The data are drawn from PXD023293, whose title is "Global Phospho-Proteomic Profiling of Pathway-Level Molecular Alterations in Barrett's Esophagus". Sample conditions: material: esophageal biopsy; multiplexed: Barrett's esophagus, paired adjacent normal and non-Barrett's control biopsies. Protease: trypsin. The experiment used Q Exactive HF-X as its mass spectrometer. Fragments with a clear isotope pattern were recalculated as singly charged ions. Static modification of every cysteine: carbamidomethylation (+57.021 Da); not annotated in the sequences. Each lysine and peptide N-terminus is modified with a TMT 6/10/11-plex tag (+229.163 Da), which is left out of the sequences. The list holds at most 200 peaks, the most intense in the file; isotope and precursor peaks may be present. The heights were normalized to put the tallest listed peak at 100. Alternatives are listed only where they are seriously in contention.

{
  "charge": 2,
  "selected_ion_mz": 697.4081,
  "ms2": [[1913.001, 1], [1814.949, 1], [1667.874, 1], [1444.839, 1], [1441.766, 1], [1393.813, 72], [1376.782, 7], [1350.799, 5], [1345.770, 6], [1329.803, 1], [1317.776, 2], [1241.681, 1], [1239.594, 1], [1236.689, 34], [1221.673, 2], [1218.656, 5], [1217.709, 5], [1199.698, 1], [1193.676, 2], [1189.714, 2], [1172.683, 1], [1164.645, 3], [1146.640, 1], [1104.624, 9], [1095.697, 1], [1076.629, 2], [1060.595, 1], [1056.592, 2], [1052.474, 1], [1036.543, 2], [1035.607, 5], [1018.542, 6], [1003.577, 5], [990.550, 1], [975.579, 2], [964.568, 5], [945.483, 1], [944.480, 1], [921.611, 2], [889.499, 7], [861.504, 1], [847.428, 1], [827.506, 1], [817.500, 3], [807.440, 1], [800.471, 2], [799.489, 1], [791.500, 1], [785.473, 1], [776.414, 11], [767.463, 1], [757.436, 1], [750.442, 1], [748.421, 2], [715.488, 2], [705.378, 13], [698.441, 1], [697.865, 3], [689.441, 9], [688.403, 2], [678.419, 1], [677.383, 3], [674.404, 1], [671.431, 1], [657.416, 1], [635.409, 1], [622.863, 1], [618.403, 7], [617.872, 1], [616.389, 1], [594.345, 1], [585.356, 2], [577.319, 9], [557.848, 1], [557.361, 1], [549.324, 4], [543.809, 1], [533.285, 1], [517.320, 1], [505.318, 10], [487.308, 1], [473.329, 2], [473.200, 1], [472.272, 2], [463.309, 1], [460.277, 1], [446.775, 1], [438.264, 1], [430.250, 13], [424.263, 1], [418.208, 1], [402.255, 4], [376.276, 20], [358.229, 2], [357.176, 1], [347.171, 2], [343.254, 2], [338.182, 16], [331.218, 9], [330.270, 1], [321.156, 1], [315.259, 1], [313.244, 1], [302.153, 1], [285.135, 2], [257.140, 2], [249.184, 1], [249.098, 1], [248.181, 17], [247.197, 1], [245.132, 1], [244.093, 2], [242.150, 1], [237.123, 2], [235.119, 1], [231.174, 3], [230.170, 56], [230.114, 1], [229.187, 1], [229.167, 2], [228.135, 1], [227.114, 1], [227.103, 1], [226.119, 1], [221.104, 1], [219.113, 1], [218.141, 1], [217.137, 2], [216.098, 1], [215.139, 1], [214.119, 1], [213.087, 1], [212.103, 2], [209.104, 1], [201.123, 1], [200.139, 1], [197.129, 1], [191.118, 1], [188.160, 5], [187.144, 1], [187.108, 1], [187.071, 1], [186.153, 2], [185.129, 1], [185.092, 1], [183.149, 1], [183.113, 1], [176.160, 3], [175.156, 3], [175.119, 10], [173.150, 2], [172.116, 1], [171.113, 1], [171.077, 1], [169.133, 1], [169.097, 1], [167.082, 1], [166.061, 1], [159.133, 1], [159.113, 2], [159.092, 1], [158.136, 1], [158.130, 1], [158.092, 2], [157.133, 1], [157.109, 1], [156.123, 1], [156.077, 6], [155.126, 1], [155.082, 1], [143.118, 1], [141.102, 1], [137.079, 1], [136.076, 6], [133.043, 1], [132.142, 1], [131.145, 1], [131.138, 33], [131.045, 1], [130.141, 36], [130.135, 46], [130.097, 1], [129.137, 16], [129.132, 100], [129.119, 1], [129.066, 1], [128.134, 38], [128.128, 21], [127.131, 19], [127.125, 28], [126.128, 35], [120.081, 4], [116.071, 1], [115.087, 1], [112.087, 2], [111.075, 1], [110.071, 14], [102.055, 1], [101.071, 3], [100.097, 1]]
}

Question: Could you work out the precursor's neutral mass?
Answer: (m/z − 1.00728) × 2 = 1392.802 Da.

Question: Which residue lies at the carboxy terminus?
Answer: K (lysine).

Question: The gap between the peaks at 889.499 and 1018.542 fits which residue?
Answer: It works out to 129.043, which fits glutamate (E) (residue mass 129.043).

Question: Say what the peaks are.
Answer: imm. Q (101.071), imm. E (102.055), imm. F (120.081), reporter ion (126.128), reporter ion (127.125), reporter ion (127.131), reporter ion (128.128), reporter ion (128.134), reporter ion (129.132), reporter ion (129.137), reporter ion (130.135), reporter ion (130.141), reporter ion (131.138), reporter ion (131.145), reporter ion+i (132.142), tag ion (230.170), tag ion+i (231.174), a1 (331.218), int. AFQ (347.171), y1 (376.276), a2 (402.255), int. AFQA (418.208), b2 (430.250), y2-H2O (487.308), y2 (505.318), a3 (549.324), b3 (577.319), y3 (618.403), y4-H2O (671.431), a4 (677.383), prec-H2O(2+) (688.403), y4 (689.441), b4 (705.378), a5 (748.421), b5 (776.414), y5-H2O (799.489), y5-NH3 (800.471), y5 (817.500), a6 (861.504), b6 (889.499), y6 (964.568), a7 (990.550), b7 (1018.542), y7 (1035.607), prec (1393.813)

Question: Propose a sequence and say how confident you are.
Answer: EAFQALEK
Confidence: very strong

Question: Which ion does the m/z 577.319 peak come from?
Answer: You are looking at b3 at m/z 577.319, which corresponds to the first 3 residues (EAF), charge 1+.